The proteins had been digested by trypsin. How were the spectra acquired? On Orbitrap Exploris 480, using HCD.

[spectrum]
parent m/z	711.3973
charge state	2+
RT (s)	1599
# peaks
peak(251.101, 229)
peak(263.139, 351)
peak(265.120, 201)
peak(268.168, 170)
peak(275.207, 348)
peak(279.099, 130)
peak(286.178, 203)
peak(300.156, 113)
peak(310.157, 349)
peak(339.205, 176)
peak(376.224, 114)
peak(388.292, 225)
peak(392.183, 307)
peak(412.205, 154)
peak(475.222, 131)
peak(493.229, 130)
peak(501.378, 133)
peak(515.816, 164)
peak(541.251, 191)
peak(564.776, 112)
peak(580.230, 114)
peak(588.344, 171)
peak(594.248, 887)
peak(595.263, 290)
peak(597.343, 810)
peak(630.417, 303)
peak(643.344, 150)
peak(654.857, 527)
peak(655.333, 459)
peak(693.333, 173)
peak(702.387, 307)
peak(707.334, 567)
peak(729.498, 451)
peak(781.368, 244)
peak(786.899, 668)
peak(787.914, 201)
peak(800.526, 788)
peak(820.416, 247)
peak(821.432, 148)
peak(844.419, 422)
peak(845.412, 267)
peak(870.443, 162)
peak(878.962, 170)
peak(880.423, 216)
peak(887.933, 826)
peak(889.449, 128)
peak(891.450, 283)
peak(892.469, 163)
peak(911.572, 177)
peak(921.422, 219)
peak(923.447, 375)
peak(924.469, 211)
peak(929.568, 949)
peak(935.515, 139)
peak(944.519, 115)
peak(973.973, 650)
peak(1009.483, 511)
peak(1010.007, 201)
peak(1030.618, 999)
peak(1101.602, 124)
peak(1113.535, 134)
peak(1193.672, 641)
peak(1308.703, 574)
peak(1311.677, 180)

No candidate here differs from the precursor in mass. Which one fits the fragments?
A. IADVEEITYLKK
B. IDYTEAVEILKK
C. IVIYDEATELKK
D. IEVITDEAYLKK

B, i.e. IDYTEAVEILKK.

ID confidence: 99%
Fragment assignments: 251.101 is int(DY-28) | 265.120 is int(YT) | 275.207 is y2 | 279.099 is int(DY) | 300.156 is int(EAV) | 388.292 is y3 | 392.183 is b3 | 475.222 is b4-18 | 493.229 is b4 | 501.378 is y4 | 515.816 is y9^2+ | 588.344 is y10-18^2+ | 597.343 is y10^2+ | 630.417 is y5 | 654.857 is y11^2+ | 702.387 is prec-18^2+ | 729.498 is y6 | 800.526 is y7 | 921.422 is b8 | 929.568 is y8 | 1030.618 is y9 | 1193.672 is y10 | 1308.703 is y11